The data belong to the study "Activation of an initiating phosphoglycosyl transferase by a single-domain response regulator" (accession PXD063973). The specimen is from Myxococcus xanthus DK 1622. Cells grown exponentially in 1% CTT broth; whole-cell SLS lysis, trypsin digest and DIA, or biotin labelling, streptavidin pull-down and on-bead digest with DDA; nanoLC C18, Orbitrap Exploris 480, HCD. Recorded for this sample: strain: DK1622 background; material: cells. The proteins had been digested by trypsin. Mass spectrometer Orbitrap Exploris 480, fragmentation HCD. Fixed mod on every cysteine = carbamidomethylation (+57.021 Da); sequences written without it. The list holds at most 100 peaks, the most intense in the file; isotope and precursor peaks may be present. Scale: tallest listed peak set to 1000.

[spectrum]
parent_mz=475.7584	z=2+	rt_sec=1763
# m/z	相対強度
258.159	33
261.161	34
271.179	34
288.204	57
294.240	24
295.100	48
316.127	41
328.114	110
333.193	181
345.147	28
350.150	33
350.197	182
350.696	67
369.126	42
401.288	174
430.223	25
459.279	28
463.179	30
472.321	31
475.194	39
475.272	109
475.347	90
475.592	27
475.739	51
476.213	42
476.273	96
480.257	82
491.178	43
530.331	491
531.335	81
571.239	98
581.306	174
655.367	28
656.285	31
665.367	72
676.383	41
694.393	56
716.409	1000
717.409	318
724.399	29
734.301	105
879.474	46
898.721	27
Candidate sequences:
  AYWELLR (confidence 99%)
Molecular formula: C46H67N11O11
Calculated mass: 949.5022 Da
Error: +0.1 ppm
Matched intensity: 58%
Cleavages seen: 5 of 6
Protein: Polyketide synthase (MXAN_4292, Q1D4F6)
Precursor neutral mass: 949.502 Da
Identified fragments:
271.179 → y2-NH3
288.204 → y2
316.127 → internal WE
350.150 → internal YW
350.197 → y5-NH3++
350.696 → y5-NH3++ isotope
401.288 → y3
530.331 → y4
531.335 → y4 isotope
716.409 → y5
717.409 → y5 isotope
879.474 → y6
Apparently also in the isolation window: DKPDDYLTFWK (3+, m/z 476.56): y2 333.193, b5 571.239, y4 581.306, y5 694.393, b6 734.301